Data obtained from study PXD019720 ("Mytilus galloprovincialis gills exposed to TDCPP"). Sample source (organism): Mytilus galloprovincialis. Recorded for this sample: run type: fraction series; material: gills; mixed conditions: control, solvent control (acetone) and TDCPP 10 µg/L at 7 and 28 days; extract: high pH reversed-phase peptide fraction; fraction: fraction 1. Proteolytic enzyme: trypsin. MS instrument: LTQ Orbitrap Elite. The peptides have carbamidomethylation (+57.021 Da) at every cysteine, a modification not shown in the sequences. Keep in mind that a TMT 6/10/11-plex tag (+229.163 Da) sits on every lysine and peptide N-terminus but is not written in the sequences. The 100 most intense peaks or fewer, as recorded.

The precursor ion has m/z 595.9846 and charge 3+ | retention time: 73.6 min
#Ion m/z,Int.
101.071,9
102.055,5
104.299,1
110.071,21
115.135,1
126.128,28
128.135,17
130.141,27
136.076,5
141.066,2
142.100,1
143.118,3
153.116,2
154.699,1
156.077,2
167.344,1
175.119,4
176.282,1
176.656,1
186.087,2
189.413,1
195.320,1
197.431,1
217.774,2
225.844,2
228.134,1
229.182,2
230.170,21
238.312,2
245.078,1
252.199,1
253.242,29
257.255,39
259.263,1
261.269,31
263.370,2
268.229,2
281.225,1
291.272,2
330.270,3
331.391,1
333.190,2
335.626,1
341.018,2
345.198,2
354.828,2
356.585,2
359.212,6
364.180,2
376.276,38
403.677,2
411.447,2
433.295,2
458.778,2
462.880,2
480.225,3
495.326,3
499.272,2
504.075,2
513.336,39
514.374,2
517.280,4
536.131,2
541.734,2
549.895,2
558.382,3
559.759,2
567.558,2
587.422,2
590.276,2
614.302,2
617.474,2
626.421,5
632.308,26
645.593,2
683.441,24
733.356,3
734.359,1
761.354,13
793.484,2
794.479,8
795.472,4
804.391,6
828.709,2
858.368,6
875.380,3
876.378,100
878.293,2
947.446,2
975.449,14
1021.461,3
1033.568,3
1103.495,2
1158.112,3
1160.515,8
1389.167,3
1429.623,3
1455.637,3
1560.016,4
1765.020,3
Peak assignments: imm(Q) (101.07), imm(E) (102.06), imm(H) (110.07), reporter (126.13), reporter (128.14), reporter (130.14), QG internal (186.09), VQ internal (228.13), intact tag (230.17), DE internal (245.08), b1 (359.21), y1 (376.28), y2-H2O (495.33), b3-H2O (499.27), y2 (513.34), b3 (517.28), b4-H2O (614.30), y3 (626.42), b4 (632.31), y4 (683.44), a5 (733.36), a5 M+1 (734.36), b5 (761.35), y5-NH3 (794.48), b6-H2O (858.37), b6 (876.38), a7 (947.45), b7 (975.45), b8 (1103.50), b9 (1160.52)
Proposed sequence: EGTDEDVQGLHK
Match confidence: 99%
Runners-up: none found
PTMs: only the fixed ones; Elemental formula: C70[13C]8H126N18[15N]2O27; Calculated monoisotopic mass: 1784.9310 Da; Error: +0.5 ppm; Cleavages seen: 10 of 11; From protein: Blast:Caspase-8 (MGAL_10B094505, A0A8B6F139); Location: 189-200; Organism: Mytilus galloprovincialis; Precursor neutral mass: 1784.932 Da